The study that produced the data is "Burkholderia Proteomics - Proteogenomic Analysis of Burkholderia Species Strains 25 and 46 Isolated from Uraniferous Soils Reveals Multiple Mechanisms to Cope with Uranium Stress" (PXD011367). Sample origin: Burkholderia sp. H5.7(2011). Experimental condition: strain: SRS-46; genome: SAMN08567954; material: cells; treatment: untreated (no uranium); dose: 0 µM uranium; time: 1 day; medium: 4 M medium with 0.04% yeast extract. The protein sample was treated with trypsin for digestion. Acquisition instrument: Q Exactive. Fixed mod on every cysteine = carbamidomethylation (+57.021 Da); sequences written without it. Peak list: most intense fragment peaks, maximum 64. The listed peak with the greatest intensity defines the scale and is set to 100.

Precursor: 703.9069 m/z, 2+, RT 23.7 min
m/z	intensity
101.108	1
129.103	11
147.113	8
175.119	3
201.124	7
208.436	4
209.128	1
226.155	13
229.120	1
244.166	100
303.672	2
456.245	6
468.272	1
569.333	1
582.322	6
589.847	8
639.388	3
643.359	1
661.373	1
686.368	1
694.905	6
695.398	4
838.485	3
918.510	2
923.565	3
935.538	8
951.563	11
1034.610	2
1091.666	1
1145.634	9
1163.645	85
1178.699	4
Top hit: EVPKREVLPDPK [0.99]
Elemental formula: C63H107N17O19; Precursor mass error: +4.5 ppm; Cleavages seen: 6 of 11; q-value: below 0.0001; Observed mass: 1405.799 Da; Order taken from the database: P3-V7, P9-D10
Annotation:
101.108	imm. K
129.103	y1-H2O
147.113	y1
201.124	a2
226.155	y2-H2O
229.120	b2
244.166	y2
456.245	y4
468.272	y8-H2O++
569.333	y5
582.322	b10++
589.847	y10++
639.388	y11++
694.905	prec-H2O++
695.398	prec-NH3++
838.485	b7
923.565	a8
935.538	y8-H2O
951.563	b8
1145.634	b10-H2O
1163.645	b10
1178.699	y10